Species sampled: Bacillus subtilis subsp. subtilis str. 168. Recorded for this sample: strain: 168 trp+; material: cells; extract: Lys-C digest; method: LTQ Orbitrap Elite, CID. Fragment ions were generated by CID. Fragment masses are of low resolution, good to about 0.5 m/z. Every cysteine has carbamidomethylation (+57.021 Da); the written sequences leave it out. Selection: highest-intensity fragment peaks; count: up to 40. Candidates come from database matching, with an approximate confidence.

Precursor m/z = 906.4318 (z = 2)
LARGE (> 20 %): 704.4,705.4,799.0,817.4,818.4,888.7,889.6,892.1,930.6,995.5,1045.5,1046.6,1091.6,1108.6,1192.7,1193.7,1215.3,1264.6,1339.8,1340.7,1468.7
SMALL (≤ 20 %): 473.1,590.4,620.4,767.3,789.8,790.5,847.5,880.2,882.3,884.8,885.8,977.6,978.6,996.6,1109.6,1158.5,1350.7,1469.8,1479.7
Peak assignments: 590.4: y4; 704.4: y5; 817.4: y6; 930.6: y7; 1045.5: y8; 1192.7: y9; 1339.8: y10; 1468.7: y11; 799.0: y12++; 473.1: b4; 620.4: b5; 767.3: b6; 882.3: b7; 995.5: b8; 1108.6: b9; 1350.7: b11; 1479.7: b12; 977.6: b8-H2O; 1091.6: b9-NH3; 705.4: y5 isotope; 818.4: y6 isotope; 978.6: b8-H2O isotope; 996.6: b8 isotope; 1046.6: y8 isotope; 1109.6: b9 isotope; 1193.7: y9 isotope; 1340.7: y10 isotope; 1469.8: y11 isotope
Sequence: TNQEFFDILNQEWK
Posterior probability: 99%
PTMs: none; Monoisotopic mass: 1810.8526 Da; Precursor mass error: -2.0 ppm; Bond coverage: 11 of 13; From protein: Transcription termination factor Rho (rho, Q03222); Species: Bacillus subtilis; Observed mass: 1810.849 Da; Order taken from the database: T1-N2, W13-K14